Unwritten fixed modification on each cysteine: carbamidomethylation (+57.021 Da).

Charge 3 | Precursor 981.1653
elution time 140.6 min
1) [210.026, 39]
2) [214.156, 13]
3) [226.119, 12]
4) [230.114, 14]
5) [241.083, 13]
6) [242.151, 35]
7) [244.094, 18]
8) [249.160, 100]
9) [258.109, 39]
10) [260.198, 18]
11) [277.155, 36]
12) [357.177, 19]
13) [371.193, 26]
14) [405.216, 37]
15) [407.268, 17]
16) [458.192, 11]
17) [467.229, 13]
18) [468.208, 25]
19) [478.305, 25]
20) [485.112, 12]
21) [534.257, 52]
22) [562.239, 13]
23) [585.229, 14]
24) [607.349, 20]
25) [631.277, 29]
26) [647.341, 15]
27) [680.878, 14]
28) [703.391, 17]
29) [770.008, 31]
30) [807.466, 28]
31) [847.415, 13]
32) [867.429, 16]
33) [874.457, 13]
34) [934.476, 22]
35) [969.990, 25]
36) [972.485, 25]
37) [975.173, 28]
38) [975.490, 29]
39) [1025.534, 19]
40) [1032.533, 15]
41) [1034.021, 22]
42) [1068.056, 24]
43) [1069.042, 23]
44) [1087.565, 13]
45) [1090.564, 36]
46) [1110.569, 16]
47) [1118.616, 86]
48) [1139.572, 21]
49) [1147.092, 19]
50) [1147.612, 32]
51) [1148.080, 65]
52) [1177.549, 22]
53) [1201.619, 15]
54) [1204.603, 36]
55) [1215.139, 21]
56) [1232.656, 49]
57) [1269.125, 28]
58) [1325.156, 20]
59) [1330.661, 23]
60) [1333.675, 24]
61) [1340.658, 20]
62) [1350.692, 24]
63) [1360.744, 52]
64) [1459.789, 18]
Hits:
  YLQEICAVDQDFVKNPDVTVEAFLK | 99%
PTMs: only the fixed ones
Formula: C133H205N31O42S
Error: +5.5 ppm
Bond coverage: 15 of 24
Taxon: Staphylococcus aureus
Assigned peaks: 214.16 -> int LQ-28, 230.11 -> int QE-28, 242.15 -> int LQ, 244.09 -> int DQ, 249.16 -> a2, 258.11 -> int QE, 260.20 -> y2, 277.16 -> b2, 371.19 -> int LQE, 405.22 -> b3, 407.27 -> y3, 458.19 -> int VDQD, 478.31 -> y4, 534.26 -> b4, 607.35 -> y5, 647.34 -> b5, 680.88 -> y12(2+), 807.47 -> y7, 975.17 -> parent-18(3+), 975.49 -> parent-17(3+), 1032.53 -> y18(2+), 1068.06 -> y19(2+), 1118.62 -> y10, 1139.57 -> y20-17(2+), 1148.08 -> y20(2+), 1204.60 -> y21(2+), 1232.66 -> y11, 1269.13 -> y22(2+), 1360.74 -> y12, 1459.79 -> y13

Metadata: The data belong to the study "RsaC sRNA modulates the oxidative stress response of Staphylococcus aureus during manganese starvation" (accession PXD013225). The sample was obtained from Staphylococcus aureus. Conditions of this sample: material: cytoplasmic proteins; method: label-free nanoLC-MS/MS. Enzyme: trypsin.